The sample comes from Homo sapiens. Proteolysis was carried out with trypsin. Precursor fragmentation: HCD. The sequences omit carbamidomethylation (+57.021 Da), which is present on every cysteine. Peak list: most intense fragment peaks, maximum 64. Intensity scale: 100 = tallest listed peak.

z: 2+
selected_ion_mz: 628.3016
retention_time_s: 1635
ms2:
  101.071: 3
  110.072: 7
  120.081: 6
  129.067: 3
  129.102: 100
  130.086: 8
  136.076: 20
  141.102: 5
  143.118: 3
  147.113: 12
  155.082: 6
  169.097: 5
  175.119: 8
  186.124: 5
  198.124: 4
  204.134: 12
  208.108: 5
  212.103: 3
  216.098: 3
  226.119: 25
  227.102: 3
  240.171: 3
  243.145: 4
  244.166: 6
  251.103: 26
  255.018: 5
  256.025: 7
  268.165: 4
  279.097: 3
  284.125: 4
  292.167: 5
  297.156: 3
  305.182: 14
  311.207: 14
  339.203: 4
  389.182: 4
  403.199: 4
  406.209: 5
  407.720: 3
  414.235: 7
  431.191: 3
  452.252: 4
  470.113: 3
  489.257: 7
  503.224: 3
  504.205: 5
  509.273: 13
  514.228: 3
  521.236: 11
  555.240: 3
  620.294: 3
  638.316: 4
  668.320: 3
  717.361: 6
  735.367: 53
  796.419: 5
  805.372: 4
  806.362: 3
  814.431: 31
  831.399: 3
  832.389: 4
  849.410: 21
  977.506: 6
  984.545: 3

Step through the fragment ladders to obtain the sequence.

The precursor ion (m/z 628.3016, charge 2+) has a neutral mass of 1254.589 Da.

y series, C-terminal end first, starting from the mass of water plus a proton (19.018):
y1 147.113: +128.095 = K
y2 204.134: +57.021 = G
y3 305.182: +101.048 = T
y4 452.252: +147.070 = F
y5 509.273: +57.021 = G
y6 638.316: +129.043 = E
y7 735.367: +97.051 = P
y8 849.410: +114.043 = N
y9 977.506: +128.096 = K
Mass difference, last y ion to MH+: 278.09 = a gap that fits D + Y, or F + M, or M + M(+15.99) (order open)

b series from the N-terminal end, starting value H+ (1.007):
b2 279.097: +278.090 = a gap that fits D + Y, or F + M, or M + M(+15.99) (order open)
b4 521.236: +242.139 = a gap that fits E + L/I, or K + N (order open)

What the steps support is [gap 278.090]KNPEGFTGK; they leave the rest open.

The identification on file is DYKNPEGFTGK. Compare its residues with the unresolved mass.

278.090 Da is DY, whose residues add up to 278.090.
Total: 1254.588 Da calculated, 1254.589 Da from the precursor.

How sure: high
Interpreted peaks:
- y1-H2O, 129.10
- y7, 735.37
- a2, 251.10
- y8, 849.41
- Imm-Y, 136.08
- y3, 305.18
- y5, 509.27
- y1, 147.11
- y2, 204.13
- b4, 521.24
- y1-NH3, 130.09
- y9²⁺, 489.26
- y9, 977.51
- y7-H2O, 717.36
- Imm-F, 120.08
- int(YK), 292.17
- b4-NH3, 504.21
- int(YKN), 406.21
- y2-H2O, 186.12
- y4, 452.25
- int(KN), 243.15
- y6, 638.32
- b3-H2O, 389.18
- y8-NH3, 832.39
- int(PEG), 284.13
- int(PEGF), 431.19
- y8-H2O, 831.40
- int(PE), 227.10
- b4-H2O, 503.22
- b2, 279.10
- int(NP), 212.10